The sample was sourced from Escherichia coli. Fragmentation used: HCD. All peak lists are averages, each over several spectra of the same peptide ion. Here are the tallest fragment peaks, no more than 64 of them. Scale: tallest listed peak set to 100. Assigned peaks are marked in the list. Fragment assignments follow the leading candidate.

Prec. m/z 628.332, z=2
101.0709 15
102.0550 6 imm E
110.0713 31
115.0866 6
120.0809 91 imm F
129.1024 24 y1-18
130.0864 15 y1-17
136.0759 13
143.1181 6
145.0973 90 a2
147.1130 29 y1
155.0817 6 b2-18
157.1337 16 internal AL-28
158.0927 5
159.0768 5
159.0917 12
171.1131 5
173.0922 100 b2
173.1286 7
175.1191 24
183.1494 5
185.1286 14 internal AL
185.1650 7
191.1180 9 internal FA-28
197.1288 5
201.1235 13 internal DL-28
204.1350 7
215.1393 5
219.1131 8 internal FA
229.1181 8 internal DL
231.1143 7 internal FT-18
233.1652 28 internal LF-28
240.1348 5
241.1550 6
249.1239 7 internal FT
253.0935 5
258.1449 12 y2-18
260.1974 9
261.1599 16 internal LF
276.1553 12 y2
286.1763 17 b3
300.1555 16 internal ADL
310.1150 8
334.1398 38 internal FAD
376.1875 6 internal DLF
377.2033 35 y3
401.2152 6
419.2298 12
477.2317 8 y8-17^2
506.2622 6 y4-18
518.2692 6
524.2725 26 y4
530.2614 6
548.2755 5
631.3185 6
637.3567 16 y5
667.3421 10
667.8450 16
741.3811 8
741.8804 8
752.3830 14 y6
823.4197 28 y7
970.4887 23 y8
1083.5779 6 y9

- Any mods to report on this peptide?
  No modification to report.

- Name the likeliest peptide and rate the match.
  TALFADLFTEK
Assignment confidence: 99%
Other possibilities: none found